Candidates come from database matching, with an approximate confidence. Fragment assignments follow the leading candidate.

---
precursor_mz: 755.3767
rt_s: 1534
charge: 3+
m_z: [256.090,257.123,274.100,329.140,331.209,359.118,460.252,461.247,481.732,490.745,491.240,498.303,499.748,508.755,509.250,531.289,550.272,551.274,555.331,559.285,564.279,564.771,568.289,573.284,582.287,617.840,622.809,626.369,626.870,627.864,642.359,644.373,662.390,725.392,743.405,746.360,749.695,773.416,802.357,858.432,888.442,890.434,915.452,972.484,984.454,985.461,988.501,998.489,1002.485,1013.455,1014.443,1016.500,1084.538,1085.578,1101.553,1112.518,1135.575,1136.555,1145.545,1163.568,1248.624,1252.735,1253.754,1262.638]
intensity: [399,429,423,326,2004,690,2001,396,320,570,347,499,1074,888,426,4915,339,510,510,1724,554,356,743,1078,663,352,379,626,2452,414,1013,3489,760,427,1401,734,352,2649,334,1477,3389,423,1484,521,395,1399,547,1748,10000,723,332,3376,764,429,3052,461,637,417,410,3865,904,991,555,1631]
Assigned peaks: 331.209: y3+; 460.252: y4+; 531.289: y5+; 644.373: y6+; 773.416: y7+; 888.442: y8+; 1002.485: y9+; 1101.553: y10+; 1248.624: y11+; 498.303: b4+; 642.359: b6+; 743.405: b7+; 858.432: b8+; 915.452: b9+; 1016.500: b10+; 508.755: b10++; 1163.568: b11+; 582.287: b11++; 1262.638: b12+; 746.360: b14++; 985.461: y9-NH3+; 725.392: b7-H2O+; 998.489: b10-H2O+; 499.748: b10-H2O++; 573.284: b11-H2O++; 988.501: a10+; 1135.575: a11+; 749.695: prec-NH3+++; 359.118: internal NDE
Assignment: IRDLGSTN(deam)GTFVNDELAEGVR
Match probability: 0.99
Other possibilities: none
Molecular formula: C95H154N28O36
Precursor error: +0.1 ppm
Intensity explained: 74%
Bonds covered: 14 of 20
Protein's organism: Myxococcus xanthus

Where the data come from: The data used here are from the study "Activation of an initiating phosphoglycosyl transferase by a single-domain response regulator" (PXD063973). Biological source: Myxococcus xanthus DK 1622. Experimental condition: strain: DK1622 background; material: cells. Digestion: trypsin. Data were collected with HCD fragmentation on Orbitrap Exploris 480.